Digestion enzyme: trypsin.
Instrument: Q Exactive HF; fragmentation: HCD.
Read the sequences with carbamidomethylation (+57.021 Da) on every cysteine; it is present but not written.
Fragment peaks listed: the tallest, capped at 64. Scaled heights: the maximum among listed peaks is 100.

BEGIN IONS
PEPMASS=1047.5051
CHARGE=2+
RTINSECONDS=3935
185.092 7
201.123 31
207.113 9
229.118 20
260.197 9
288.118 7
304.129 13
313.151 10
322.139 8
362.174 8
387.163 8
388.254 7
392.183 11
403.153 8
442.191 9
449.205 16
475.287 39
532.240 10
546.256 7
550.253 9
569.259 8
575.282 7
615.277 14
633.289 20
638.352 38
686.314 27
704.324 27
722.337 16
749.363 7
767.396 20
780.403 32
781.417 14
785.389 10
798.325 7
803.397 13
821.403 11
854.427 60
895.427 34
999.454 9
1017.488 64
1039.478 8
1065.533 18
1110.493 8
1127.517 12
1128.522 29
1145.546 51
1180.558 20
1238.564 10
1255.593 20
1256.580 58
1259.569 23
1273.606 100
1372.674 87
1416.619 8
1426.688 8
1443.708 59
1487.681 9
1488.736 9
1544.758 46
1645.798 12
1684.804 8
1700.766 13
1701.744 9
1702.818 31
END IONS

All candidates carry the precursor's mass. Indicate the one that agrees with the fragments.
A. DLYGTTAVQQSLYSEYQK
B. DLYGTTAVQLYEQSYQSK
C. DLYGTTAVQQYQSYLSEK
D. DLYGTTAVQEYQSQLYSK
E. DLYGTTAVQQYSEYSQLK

Candidate E: DLYGTTAVQQYSEYSQLK.

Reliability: very strong, 99%
Fragment matches: 201.12: a2; 229.12: b2; 260.20: y2; 304.13: internal YGT-H2O; 322.14: internal YGT; 388.25: y3; 392.18: b3; 449.21: b4; 475.29: y4; 532.24: b5-H2O; 550.25: b5; 633.29: b6-H2O; 638.35: y5; 704.32: b7-H2O; 722.34: b7; 767.40: y6; 803.40: b8-H2O; 821.40: b8; 854.43: y7; 1017.49: y8; 1128.52: y9-NH3; 1145.55: y9; 1255.59: y10-H2O; 1256.58: y10-NH3; 1273.61: y10; 1372.67: y11; 1426.69: y12-NH3; 1443.71: y12; 1544.76: y13; 1645.80: y14; 1684.80: y15-H2O; 1702.82: y15